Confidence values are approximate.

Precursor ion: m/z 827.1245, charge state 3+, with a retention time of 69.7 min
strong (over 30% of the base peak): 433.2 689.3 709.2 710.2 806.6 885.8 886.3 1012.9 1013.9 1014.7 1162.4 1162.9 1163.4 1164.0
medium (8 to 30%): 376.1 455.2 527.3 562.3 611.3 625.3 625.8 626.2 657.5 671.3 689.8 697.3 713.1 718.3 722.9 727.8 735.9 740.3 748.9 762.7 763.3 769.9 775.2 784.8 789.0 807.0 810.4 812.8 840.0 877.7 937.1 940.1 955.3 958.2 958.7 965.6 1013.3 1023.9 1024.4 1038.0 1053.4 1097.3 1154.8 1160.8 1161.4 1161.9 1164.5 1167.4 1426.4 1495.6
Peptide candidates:
1. (tmt)-GPAPGSK(tmt)PVQFMDFEGK(tmt)	firm
Elemental formula: C105[13C]12H182N23[15N]3O30S | Calculated monoisotopic mass: 2478.3550 Da | Error: -1.3 ppm | Intensity explained: 31% | Backbone bonds with an ion: 10 of 16 | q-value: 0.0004 | Protein's organism: Homo sapiens
Explained peaks: [(376.1, "y1"), (433.2, "y2"), (562.3, "y3"), (709.2, "y4"), (955.3, "y6"), (1012.9, "y14(2+)"), (1097.3, "y16(2+)"), (455.2, "b3"), (1053.4, "b7"), (527.3, "b7(2+)"), (625.3, "b9(2+)"), (689.3, "b10(2+)"), (763.3, "b11(2+)"), (885.8, "b13(2+)"), (1023.9, "b15(2+)"), (710.2, "y4 iso1")]

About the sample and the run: The study covers Homo sapiens and Bos taurus. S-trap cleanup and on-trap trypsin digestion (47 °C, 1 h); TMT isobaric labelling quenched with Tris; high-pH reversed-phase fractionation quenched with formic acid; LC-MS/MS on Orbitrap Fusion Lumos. Experimental condition: strain: MM.1S; material: cells. Proteolysis: trypsin. Measured on Orbitrap Fusion Lumos (CID). MS2 resolution: low (0.5 m/z tolerance).